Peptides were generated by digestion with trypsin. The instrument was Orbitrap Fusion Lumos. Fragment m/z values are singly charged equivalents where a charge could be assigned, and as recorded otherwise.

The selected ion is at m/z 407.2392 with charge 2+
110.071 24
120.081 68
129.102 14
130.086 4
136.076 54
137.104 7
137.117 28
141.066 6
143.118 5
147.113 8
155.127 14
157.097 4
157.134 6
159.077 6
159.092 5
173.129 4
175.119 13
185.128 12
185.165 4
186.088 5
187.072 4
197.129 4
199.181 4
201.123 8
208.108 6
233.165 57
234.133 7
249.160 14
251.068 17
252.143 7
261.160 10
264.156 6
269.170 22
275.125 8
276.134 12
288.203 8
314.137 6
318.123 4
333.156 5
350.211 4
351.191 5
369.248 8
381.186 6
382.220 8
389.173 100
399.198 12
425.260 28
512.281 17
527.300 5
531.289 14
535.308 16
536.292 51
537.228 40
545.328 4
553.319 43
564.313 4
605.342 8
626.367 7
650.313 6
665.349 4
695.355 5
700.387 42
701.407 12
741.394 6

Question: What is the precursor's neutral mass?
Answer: The calculation (m/z − 1.00728) × 2 returns 812.464 Da.

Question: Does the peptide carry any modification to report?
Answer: Modified: yes (a heavy SILAC label on K7).

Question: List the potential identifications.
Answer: LFQGVNK[Label:13C(6)15N(2)] (high, 99%)

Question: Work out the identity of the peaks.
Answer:
ion	m/z
Imm-F	120.08
a2	233.17
y5-NH3	536.29
y5	553.32
y6	700.39
y4	425.26
y1-H2O	137.12
y2	269.17
y1	155.13
internal QGVN	399.20
b2	261.16
y2-NH3	252.14
b5-H2O	527.30
internal FQG	333.16

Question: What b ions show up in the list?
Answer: b2.

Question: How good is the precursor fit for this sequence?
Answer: The deviation from the calculated m/z of 407.2391 is +0.3 ppm.

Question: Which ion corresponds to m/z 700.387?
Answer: mz=700.387; ion=y6; description=the last 6 residues (FQGVNK), charge 1+

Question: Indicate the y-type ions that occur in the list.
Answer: y1, y2, y4, y5 and y6.